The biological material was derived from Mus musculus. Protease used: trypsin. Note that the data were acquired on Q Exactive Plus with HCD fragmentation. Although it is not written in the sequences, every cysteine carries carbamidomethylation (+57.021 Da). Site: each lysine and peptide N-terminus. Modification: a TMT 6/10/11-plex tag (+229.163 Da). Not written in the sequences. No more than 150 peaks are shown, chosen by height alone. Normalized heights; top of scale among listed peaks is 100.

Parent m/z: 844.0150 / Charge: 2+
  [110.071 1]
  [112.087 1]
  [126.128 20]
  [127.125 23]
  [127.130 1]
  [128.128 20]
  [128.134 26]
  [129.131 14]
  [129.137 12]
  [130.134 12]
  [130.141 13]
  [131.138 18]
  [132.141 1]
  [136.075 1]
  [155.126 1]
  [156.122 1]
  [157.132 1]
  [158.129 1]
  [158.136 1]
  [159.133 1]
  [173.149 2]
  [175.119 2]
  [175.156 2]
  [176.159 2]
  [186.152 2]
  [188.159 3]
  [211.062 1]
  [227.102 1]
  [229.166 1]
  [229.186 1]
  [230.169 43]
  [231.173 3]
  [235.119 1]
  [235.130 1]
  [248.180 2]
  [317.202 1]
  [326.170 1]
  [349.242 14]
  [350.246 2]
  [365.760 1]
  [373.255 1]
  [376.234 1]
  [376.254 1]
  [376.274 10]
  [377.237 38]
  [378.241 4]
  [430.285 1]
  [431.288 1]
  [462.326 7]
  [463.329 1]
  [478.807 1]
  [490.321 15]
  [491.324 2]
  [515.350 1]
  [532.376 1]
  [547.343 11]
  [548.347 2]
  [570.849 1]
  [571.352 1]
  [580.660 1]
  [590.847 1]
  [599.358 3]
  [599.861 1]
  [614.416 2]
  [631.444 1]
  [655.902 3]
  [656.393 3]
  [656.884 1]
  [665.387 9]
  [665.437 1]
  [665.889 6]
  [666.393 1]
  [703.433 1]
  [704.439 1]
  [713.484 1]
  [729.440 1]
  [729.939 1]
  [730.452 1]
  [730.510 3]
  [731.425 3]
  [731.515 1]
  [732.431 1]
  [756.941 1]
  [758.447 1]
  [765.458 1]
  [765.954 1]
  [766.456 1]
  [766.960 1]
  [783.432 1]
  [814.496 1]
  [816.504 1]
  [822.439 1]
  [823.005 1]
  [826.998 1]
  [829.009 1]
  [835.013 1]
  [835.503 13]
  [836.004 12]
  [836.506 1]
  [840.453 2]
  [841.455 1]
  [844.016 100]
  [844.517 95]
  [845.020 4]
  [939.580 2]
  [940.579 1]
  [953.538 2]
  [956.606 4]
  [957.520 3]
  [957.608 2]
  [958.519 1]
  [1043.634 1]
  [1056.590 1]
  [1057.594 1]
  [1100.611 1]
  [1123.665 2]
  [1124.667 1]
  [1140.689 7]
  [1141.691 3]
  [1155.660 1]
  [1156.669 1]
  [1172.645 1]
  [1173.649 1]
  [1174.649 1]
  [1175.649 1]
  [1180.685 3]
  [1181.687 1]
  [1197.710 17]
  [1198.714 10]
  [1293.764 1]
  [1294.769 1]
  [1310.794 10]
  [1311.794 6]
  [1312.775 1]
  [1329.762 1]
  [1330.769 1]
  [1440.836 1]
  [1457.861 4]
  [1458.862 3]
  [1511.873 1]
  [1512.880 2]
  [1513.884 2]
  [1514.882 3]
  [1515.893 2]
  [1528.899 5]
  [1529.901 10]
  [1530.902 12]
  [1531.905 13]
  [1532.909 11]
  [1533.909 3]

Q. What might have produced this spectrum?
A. FIGPSPEVVRK (0.99)

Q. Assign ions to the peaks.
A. y1 (376.27) | y2 (532.38) | y3 (631.44) | y4 (730.51) | y5^2 (430.29) | y6 (956.61) | y6^2 (478.81) | y7 (1043.63) | y8 (1140.69) | y8^2 (570.85) | y9 (1197.71) | y9^2 (599.36) | y10 (1310.79) | y10^2 (655.90) | b1 (377.24) | b2 (490.32) | b3 (547.34) | b5 (731.43) | b7 (957.52) | b8 (1056.59) | b9 (1155.66) | y2-NH3 (515.35) | y3-NH3 (614.42) | y4-NH3 (713.48) | y6-NH3 (939.58) | y8-NH3 (1123.67) | y9-NH3 (1180.69) | y9-NH3^2 (590.85) | a1 (349.24) | a2 (462.33) | a5 (703.43) | parent-H2O^2 (835.01) | parent-NH3^2 (835.50) | parent^2 (844.02) | int. PE (227.10) | int. PEV (326.17) | imm R-NH3 (112.09) | whole tag (230.17) | reporter (126.13) | reporter (127.13) | reporter (127.13) | reporter (128.13) | reporter (128.13) | reporter (129.13) | reporter (129.14) | reporter (130.13) | reporter (130.14) | reporter (131.14) | reporter+i (132.14) | whole tag+i (231.17) | a1+i (350.25) | b1+i (378.24) | a2+i (463.33) | b2+i (491.32) | b3+i (548.35) | y8^2+i (571.35) | y9^2+i (599.86) | a5+i (704.44) | y4+i (731.52) | b5+i (732.43) | parent-NH3^2+i (836.00) | parent-NH3^2+2i (836.51) | parent^2+i (844.52) | parent^2+2i (845.02) | y6-NH3+i (940.58) | y6+i (957.61) | b7+i (958.52) | b8+i (1057.59) | y8-NH3+i (1124.67) | y8+i (1141.69) | b9+i (1156.67) | y9-NH3+i (1181.69) | y9+i (1198.71) | y10+i (1311.79)

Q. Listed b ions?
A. b1, b2, b3, b5, b7, b8 and b9.

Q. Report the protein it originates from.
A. Pyruvate carboxylase, mitochondrial (Pc, Q05920), residues 138 to 148 (shared; other genes: 1).

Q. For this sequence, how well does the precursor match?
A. Computed m/z 844.0190, giving -4.7 ppm error.

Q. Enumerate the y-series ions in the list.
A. y1, y2, y3, y4, y5, y6, y7, y8, y9 and y10.